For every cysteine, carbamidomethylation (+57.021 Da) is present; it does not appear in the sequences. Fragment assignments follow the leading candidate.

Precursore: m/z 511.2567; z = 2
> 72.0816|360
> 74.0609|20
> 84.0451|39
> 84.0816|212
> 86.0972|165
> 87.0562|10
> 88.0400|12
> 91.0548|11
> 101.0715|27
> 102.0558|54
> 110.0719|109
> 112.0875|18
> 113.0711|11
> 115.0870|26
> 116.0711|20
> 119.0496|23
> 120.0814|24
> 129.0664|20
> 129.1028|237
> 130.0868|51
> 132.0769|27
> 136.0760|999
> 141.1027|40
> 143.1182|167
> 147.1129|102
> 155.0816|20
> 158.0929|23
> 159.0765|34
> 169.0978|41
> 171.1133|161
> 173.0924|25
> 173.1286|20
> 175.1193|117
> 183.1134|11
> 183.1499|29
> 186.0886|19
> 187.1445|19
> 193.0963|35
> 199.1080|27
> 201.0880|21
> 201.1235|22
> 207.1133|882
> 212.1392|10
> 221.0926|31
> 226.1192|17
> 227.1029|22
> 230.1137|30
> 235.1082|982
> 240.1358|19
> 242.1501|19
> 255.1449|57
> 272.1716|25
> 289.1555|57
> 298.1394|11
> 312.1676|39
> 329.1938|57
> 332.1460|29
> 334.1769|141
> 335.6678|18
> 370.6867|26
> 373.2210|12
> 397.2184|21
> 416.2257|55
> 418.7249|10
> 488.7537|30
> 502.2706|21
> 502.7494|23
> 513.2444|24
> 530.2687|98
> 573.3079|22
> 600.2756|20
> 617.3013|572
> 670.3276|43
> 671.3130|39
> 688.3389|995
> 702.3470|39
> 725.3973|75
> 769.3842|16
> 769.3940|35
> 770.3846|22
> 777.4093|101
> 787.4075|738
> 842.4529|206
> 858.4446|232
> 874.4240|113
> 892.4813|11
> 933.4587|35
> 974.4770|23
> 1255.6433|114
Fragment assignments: 175.1193: y1 +R | 272.1716: y2 +P | 329.1938: y3 +G | 416.2257: y4 +S | 530.2687: y5 +N | 617.3013: y6 +S | 688.3389: y7 +A | 787.4075: y8 +V | 858.4446: y9 +A | 235.1082: b2 +YA | 334.1769: b3 +V | 158.0929: y1-NH3 | 255.1449: y2-NH3 | 312.1676: y3-NH3 | 513.2444: y5-NH3 | 600.2756: y6-NH3 | 670.3276: y7-H2O | 671.3130: y7-NH3 | 335.6678: y7-H2O^2 | 769.3940: y8-H2O | 770.3846: y8-NH3 | 207.1133: a2 | 502.7494: prec-NH3^2 | 143.1182: internal-AV-CO | 155.0816: internal-GP | 159.0765: internal-AS | 171.1133: internal-AV | 242.1501: internal-AVA | 72.0816: imm(V) | 87.0562: imm(N) | 112.0875: imm(R-NH3) | 136.0760: imm(Y)
Suggested sequence: YAVASNSGPR
Posterior probability: 99%
Other candidates: nothing close
Modified residues: none | Calculated mass: 1020.4989 Da | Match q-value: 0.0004 | Protein: Single-stranded DNA-binding protein (SMACR_02284, A0A8S8ZKF1) | Location: 55-64 | Order not shown by the fragments: none

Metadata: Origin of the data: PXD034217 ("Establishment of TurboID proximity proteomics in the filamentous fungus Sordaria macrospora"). Sample origin: Sordaria macrospora. Experimental condition: material: mycelium; medium: Sordaria Westergaard's medium with 50 nM biotin and 40 mg/L arginine; time: 4 days growth; treatment: biotin boost 10 µM, 30 min; extract: biotin affinity purification (Strep-Tactin). Proteins were cut into peptides with trypsin. The data come from Q Exactive HF. Fragment peaks have been charge-reduced to 1+ wherever their charge could be determined.